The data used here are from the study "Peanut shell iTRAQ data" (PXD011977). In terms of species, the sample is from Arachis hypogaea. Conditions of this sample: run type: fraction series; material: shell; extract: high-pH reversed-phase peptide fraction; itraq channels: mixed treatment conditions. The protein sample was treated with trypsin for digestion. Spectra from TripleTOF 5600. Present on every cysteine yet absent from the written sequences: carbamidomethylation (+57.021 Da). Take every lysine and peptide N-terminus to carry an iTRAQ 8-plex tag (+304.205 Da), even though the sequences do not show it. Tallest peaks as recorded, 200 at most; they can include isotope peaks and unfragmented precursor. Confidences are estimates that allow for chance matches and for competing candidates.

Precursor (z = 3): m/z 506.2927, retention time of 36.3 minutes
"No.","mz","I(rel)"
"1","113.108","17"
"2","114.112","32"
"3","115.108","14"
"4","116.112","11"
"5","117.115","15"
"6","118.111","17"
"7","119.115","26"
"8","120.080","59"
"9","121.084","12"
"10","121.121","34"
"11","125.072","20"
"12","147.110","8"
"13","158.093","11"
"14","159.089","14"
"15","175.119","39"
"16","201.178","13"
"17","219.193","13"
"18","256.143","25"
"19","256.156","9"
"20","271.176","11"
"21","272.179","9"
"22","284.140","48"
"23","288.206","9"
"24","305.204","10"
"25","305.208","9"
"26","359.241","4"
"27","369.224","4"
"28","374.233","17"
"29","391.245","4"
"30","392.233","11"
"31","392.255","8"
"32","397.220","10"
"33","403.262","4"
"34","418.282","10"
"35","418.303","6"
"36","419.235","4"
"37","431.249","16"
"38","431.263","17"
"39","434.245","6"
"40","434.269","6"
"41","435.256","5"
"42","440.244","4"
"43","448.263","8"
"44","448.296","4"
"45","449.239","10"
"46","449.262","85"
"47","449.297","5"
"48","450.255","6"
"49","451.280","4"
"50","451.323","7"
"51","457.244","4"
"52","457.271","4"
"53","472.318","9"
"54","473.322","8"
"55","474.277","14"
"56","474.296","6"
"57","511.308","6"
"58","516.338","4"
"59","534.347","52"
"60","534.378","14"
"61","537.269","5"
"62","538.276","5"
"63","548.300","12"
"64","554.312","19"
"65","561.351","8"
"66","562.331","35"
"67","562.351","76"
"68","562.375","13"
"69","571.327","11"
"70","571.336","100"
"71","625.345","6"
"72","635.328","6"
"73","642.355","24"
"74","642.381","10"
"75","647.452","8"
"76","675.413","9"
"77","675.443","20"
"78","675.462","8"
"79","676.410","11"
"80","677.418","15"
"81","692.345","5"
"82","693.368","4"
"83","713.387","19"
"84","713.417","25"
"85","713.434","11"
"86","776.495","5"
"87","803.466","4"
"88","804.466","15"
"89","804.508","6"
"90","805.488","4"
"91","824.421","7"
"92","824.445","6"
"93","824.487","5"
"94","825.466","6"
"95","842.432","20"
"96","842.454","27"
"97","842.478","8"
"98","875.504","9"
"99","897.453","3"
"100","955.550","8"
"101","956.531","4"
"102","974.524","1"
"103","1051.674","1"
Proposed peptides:
1. SGLIEAAPWIR, 99%
Modifications: only the fixed ones; Chemical formula: C63[13C]7H113N18[15N]O18; Precursor mass error: -10.1 ppm; Intensity explained: 56%; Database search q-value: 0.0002
What each peak is: y4 571.336 | b2 449.262 | b3 562.351 | a3 534.347 | int(PW) 284.140 | y1 175.119 | tag reporter 121.121 | tag reporter 114.112 | y7 842.454 | tag reporter 119.115 | y6 713.417 | int(PW-CO) 256.143 | b4 675.443 | y4-NH3 554.312 | tag reporter 118.111 | tag reporter 113.108 | b2-H2O 431.249 | tag reporter 117.115 | b5 804.466 | tag reporter 115.108 | y3 474.277 | y2-NH3 271.176 | y1-NH3 158.093 | tag reporter 116.112 | int(PWI) 397.220 | y5 642.381 | y2 288.206 | b6 875.504 | whole tag 305.208 | b1 392.255 | y8 955.550 | y7-H2O 824.445 | y5-NH3 625.345 | a5 776.495 | y3-NH3 457.244